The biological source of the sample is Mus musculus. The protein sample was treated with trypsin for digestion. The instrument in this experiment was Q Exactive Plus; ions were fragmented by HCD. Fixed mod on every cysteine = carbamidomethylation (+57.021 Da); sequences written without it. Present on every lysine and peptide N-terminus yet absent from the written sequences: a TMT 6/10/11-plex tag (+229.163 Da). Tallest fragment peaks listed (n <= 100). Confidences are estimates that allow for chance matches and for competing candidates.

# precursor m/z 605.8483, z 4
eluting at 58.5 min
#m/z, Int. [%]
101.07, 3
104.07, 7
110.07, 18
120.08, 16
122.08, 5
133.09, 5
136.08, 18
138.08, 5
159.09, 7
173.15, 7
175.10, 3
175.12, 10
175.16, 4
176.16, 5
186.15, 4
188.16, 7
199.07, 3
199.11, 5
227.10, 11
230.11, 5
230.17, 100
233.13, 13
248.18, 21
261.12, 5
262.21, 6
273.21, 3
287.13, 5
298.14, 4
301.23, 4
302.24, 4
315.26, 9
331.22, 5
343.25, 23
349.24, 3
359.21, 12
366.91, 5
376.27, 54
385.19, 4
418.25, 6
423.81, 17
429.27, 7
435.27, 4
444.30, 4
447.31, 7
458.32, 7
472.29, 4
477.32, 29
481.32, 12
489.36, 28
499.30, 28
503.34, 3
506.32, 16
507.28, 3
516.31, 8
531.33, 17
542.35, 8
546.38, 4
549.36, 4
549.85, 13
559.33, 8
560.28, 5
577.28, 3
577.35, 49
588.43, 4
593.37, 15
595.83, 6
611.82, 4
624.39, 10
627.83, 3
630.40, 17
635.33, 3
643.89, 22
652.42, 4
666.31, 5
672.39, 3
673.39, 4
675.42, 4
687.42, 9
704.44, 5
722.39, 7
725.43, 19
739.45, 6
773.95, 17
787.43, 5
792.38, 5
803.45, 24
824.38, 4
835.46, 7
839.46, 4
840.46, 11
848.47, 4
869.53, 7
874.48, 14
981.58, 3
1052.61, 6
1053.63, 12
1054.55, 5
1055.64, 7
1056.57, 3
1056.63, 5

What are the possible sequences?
{"IYAPEAPYTSHDKLK": "99%"}

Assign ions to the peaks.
{"376.27": "y1", "489.36": "y2", "423.81": "y3²⁺", "481.32": "y4²⁺", "549.85": "y5²⁺", "366.91": "y5³⁺", "593.37": "y6²⁺", "643.89": "y7²⁺", "725.43": "y8²⁺", "773.95": "y9²⁺", "516.31": "y9³⁺", "343.25": "b1", "506.32": "b2", "577.35": "b3", "803.45": "b5", "874.48": "b6", "315.26": "a1", "549.36": "a3", "298.14": "APE internal", "110.07": "immonium H", "136.08": "immonium Y", "230.17": "whole tag"}

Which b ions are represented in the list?
b1, b2, b3, b5 and b6.

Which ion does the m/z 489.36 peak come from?
The peak at m/z 489.36 is y2: the last 2 residues (LK), charge 1+.

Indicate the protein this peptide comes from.
Sister chromatid cohesion protein PDS5 homolog A (Pds5a, Q6A026), residues 99 to 113.